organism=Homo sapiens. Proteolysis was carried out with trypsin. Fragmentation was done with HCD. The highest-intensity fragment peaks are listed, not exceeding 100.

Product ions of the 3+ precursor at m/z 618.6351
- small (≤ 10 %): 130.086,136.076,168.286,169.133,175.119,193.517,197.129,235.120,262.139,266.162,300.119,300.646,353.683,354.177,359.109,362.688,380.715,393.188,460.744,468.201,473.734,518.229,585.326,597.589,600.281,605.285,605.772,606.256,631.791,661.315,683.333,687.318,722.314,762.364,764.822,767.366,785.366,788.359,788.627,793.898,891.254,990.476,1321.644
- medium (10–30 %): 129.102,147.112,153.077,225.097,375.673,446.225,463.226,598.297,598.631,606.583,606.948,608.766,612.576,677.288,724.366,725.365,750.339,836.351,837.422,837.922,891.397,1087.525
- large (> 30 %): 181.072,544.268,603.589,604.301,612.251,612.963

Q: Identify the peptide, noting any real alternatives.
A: (carb)-HSHKPHPVETSQPSDK
P(correct): 99%
Lower-ranked matches: none

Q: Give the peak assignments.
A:
- 147.112: y1+
- 262.139: y2+
- 446.225: y4+
- 661.315: y6+
- 762.364: y7+
- 891.397: y8+
- 990.476: y9+
- 1087.525: y10+
- 544.268: y10++
- 1321.644: y12+
- 725.365: y13++
- 793.898: y14++
- 837.422: y15++
- 181.072: b1+
- 767.366: b6+
- 129.102: y1-H2O+
- 130.086: y1-NH3+
- 750.339: b6-NH3+
- 375.673: b6-NH3++
- 473.734: b8-NH3++
- 788.359: b14-NH3++
- 153.077: a1+
- 612.963: precursor-NH3+++
- 300.119: int(PSD)
- 463.226: int(HPVE)
- 837.922: y15++ 13C

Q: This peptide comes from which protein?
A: Centromere protein C (CENPC, Q03188), residues 363 to 378.